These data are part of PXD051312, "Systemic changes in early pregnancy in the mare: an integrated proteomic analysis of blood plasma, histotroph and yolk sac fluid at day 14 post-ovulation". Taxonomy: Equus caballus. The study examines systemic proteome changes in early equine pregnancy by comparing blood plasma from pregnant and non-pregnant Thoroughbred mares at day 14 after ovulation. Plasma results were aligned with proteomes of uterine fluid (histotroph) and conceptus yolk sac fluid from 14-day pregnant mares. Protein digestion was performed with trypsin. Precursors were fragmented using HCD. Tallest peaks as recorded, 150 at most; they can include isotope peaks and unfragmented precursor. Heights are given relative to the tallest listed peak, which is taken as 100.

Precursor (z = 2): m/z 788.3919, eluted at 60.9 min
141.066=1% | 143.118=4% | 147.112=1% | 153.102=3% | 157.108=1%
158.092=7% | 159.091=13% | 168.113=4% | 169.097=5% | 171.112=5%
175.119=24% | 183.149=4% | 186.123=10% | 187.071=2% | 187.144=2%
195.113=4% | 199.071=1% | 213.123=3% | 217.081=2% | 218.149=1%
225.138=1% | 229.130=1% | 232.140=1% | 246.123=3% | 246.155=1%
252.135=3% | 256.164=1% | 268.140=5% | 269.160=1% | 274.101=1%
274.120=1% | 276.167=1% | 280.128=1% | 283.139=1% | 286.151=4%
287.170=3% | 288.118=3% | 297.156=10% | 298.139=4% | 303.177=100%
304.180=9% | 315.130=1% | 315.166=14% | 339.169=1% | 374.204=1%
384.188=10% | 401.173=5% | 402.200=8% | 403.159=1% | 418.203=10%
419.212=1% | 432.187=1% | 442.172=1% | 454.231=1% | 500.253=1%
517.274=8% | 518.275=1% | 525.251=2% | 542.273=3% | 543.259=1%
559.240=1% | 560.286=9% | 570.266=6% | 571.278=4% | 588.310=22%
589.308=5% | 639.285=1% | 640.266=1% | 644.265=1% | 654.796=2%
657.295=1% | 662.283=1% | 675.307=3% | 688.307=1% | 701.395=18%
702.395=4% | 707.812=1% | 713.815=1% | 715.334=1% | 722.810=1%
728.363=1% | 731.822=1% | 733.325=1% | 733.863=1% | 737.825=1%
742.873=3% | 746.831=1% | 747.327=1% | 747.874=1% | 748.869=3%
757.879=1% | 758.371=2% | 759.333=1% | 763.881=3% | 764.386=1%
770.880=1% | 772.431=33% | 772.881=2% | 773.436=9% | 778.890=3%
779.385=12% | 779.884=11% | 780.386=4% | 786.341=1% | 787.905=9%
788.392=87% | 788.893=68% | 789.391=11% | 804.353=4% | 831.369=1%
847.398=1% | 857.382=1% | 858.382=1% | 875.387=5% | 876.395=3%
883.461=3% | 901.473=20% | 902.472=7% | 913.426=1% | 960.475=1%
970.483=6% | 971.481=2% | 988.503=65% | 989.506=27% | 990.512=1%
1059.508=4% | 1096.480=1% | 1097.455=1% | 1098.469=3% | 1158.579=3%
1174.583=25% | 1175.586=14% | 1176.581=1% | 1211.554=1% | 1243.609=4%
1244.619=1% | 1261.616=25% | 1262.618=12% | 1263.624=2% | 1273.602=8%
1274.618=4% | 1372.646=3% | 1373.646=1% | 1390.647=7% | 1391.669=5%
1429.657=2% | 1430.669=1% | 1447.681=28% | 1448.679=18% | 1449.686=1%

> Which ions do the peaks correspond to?
- internal AV-CO, 143.118
- y1-H2O, 157.108
- y1-NH3, 158.092
- imm W, 159.091
- b2-H2O, 168.113
- b2-NH3, 169.097
- internal AV, 171.112
- y1, 175.119
- b2, 186.123
- internal GE, 187.071
- internal ES-H2O, 199.071
- internal ES, 217.081
- y2-NH3, 229.130
- internal SW-CO, 246.123
- y2, 246.155
- internal ALA, 256.164
- internal GES, 274.101
- internal SW, 274.120
- y3-NH3, 286.151
- a3, 287.170
- internal SEA, 288.118
- b3-H2O, 297.156
- b3-NH3, 298.139
- y3, 303.177
- y3 isotope, 304.180
- b3, 315.166
- a4, 374.204
- b4-H2O, 384.188
- y4-NH3, 401.173
- b4, 402.200
- internal ESW, 403.159
- y4, 418.203
- y5, 517.274
- y5 isotope, 518.275
- b5-H2O, 570.266
- y6-NH3, 571.278
- y6, 588.310
- y6 isotope, 589.308
- b6-H2O, 657.295
- b6, 675.307
- y7, 701.395
- y7 isotope, 702.395
- y14-H2O++, 715.334
- y8, 772.431
- y8 isotope, 773.436
- prec-H2O++, 779.385
- prec-H2O++ isotope, 779.884
- prec-H2O++ 2nd isotope, 780.386
- b7-H2O, 786.341
- prec++, 788.392
- prec++ isotope, 788.893
- prec++ 2nd isotope, 789.391
- b7, 804.353
- a8, 847.398
- b8-H2O, 857.382
- b8-H2O isotope, 858.382
- b8, 875.387
- b8 isotope, 876.395
- y9-H2O, 883.461
- y9, 901.473
- y9 isotope, 902.472
- y10, 988.503
- y10 isotope, 989.506
- y10 2nd isotope, 990.512
- b10, 1059.508
- b11, 1158.579
- y11, 1174.583
- y11 isotope, 1175.586
- y11 2nd isotope, 1176.581
- y12-H2O, 1243.609
- y12-H2O isotope, 1244.619
- y12, 1261.616
- y12 isotope, 1262.618
- y12 2nd isotope, 1263.624
- b12, 1273.602
- y13-H2O, 1372.646
- y13-H2O isotope, 1373.646
- y13, 1390.647
- y14-H2O, 1429.657
- y14-H2O isotope, 1430.669
- y14, 1447.681
- y14 isotope, 1448.679
- y14 2nd isotope, 1449.686

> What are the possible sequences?
1. KGESWSEALAVDGAR (0.99)

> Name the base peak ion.
For m/z 303.177, the assignment is y3: the last 3 residues (GAR), charge 1+.

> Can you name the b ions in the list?
b2, b3, b4, b6, b7, b8, b10, b11 and b12.

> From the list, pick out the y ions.
y1, y2, y3, y4, y5, y6, y7, y8, y9, y10, y11, y12, y13 and y14.